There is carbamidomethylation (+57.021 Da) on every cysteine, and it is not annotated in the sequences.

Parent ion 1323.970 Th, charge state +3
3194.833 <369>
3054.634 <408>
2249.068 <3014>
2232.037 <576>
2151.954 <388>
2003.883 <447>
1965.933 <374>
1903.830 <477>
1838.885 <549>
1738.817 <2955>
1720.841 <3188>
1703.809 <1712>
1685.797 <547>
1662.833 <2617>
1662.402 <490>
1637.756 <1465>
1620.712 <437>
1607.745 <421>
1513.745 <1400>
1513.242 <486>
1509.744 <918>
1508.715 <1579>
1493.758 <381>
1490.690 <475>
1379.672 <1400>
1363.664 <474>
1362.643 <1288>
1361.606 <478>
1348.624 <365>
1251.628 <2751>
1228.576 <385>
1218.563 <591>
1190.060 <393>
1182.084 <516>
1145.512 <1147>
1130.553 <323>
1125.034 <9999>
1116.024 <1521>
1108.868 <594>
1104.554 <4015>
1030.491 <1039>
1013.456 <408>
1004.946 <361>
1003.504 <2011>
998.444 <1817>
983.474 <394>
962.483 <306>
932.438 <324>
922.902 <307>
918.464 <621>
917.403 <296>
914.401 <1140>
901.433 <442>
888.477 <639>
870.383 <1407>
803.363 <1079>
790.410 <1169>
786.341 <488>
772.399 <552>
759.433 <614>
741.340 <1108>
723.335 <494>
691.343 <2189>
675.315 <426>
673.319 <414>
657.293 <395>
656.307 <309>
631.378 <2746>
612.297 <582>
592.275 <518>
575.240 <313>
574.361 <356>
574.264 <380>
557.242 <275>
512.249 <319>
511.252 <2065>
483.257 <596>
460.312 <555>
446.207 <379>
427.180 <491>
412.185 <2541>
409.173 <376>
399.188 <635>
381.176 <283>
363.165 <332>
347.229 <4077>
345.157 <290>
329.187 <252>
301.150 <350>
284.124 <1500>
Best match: NTFTQVVQGNEFQNIPGEQVTEEQFTDEQGNIVTK at M+1
Assignment confidence: high, 90%
Mods: none
Elemental formula: C171H262N46O63
Calculated mass: 3967.8712 Da
Organism: Homo sapiens
Order not fixed by the main ion series: N1-F3, T4-Q5, G9-E11, F12-N14, P16-E18, Q19-V20, V33-K35
Marked peaks: 284.124 int PGE, 345.157 b3-H2O, 347.229 y3, 363.165 b3, 412.185 int PGEQ, 446.207 b4-H2O, 460.312 y4, 511.252 int PGEQV, 574.264 b5-H2O, 574.361 y5, 575.240 b5-NH3, 592.275 b5, 612.297 int PGEQVT, 631.378 y6, 673.319 b6-H2O, 691.343 b6, 759.433 y7, 772.399 b7-H2O, 790.410 b7, 888.477 y8, 901.433 b8-NH3, 918.464 b8, 983.474 y17^2+, 1003.504 y9, 1104.554 y10, 1116.024 y20-H2O^2+, 1125.034 y20^2+, 1218.563 b11, 1251.628 y11, 1348.624 b12-NH3, 1362.643 y12-NH3, 1379.672 y12, 1490.690 y13-H2O, 1508.715 y13, 1607.745 b14, 1620.712 y14-NH3, 1637.756 y14, 1703.809 b15-NH3, 1720.841 b15, 1738.817 y15, 1965.933 y17, 2232.037 y20-NH3, 2249.068 y20

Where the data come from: The sample was taken from Homo sapiens. Sample details: material: cord blood-derived erythroid cells; fraction: SCX fraction 2; method: Q Exactive, label-free. The digesting enzyme was trypsin. Ions fragmented via HCD.